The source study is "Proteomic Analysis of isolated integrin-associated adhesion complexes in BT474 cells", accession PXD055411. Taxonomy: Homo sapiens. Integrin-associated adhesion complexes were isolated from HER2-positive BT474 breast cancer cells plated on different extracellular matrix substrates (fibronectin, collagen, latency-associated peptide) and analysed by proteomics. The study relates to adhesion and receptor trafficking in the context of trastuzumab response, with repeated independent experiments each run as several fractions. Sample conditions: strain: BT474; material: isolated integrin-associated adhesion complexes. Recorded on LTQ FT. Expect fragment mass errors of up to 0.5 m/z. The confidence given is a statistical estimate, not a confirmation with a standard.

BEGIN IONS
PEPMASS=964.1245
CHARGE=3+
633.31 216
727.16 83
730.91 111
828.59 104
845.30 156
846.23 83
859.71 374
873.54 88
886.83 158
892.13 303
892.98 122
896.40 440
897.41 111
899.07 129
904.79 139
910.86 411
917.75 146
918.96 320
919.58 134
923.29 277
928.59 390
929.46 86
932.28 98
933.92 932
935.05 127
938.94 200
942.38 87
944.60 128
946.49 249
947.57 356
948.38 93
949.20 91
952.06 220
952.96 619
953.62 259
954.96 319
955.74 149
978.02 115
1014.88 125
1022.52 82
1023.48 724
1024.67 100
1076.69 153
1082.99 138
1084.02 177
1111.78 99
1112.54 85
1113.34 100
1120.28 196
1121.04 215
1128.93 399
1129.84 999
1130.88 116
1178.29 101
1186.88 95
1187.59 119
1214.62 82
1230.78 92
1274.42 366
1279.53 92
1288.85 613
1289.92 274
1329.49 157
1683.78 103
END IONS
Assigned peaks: no ion series assigned
Top hit: no peptide assigned